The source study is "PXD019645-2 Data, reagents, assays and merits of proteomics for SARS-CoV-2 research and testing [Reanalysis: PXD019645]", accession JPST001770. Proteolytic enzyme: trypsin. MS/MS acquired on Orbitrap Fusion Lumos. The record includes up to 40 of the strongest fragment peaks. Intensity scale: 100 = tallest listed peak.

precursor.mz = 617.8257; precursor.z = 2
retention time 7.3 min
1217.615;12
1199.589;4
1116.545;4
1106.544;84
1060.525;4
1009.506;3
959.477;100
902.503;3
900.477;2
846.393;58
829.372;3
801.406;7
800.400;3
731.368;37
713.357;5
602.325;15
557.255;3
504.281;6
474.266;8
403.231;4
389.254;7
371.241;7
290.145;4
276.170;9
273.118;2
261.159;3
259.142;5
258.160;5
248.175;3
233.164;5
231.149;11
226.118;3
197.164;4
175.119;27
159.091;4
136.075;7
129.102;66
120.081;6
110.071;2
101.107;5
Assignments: [(175.119, "y1"), (290.145, "y2"), (403.231, "y3"), (474.266, "y4"), (602.325, "y5"), (731.368, "y6"), (846.393, "y7"), (959.477, "y8"), (1106.544, "y9"), (276.170, "b2"), (389.254, "b3"), (504.281, "b4"), (1060.525, "b9"), (273.118, "y2-NH3"), (713.357, "y6-H2O"), (829.372, "y7-NH3"), (258.160, "b2-H2O"), (259.142, "b2-NH3"), (371.241, "b3-H2O"), (101.107, "a1"), (248.175, "a2"), (233.164, "int(FL-CO)"), (261.159, "int(FL)"), (120.081, "imm(F)")]
Top hit: KFLDEQAIDR 0.99
Theoretical neutral mass: 1233.6354 Da
Precursor mass error: +1.2 ppm
Bonds covered: 9 of 9
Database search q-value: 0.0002
Neutral mass: 1233.637 Da
Residues the ladder does not order: none